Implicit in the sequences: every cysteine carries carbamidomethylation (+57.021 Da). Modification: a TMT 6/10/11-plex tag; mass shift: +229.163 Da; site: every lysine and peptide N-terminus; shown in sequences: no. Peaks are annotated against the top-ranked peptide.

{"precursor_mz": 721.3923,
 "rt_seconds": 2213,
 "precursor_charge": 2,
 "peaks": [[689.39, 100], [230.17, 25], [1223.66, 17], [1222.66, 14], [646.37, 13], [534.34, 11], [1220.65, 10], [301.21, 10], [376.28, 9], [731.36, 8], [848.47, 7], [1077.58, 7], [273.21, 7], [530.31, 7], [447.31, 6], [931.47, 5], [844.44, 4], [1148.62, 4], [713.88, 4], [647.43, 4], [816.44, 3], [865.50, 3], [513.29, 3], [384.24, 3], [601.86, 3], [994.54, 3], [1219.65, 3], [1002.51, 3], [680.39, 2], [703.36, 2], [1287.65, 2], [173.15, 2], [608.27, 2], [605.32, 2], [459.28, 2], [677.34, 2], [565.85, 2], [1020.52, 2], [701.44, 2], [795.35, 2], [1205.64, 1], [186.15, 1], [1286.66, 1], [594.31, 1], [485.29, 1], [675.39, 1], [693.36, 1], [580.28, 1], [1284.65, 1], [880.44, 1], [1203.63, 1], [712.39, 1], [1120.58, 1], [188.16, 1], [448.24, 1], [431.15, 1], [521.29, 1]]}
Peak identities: 376.28 = y1, 447.31 = y2, 534.34 = y3, 647.43 = y4, 865.50 = y5, 994.54 = y6, 301.21 = b1, 448.24 = b2, 795.35 = b4, 848.47 = y5-NH3, 1077.58 = y7-CH4SO, 384.24 = b2-CH4SO, 513.29 = b3-CH4SO, 731.36 = b4-CH4SO, 844.44 = b5-CH4SO, 931.47 = b6-CH4SO, 1002.51 = b7-CH4SO, 273.21 = a1, 689.39 = precursor-CH4SO++, 712.39 = precursor-H2O++, 230.17 = cleaved tag
Sequences that fit:
1. AM[Oxidation]EW[Dioxidation]ISAK, good
Modifications: oxidation on M2 and dioxidation on W4
Chemical formula: C58[13C]8H106N12[15N]2O19S
Calculated monoisotopic mass: 1440.7688 Da
Species: Rattus norvegicus

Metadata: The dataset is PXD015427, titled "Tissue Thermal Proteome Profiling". Biological source: Rattus norvegicus. The protease here was trypsin. The instrument in this experiment was Q Exactive; ions were fragmented by HCD.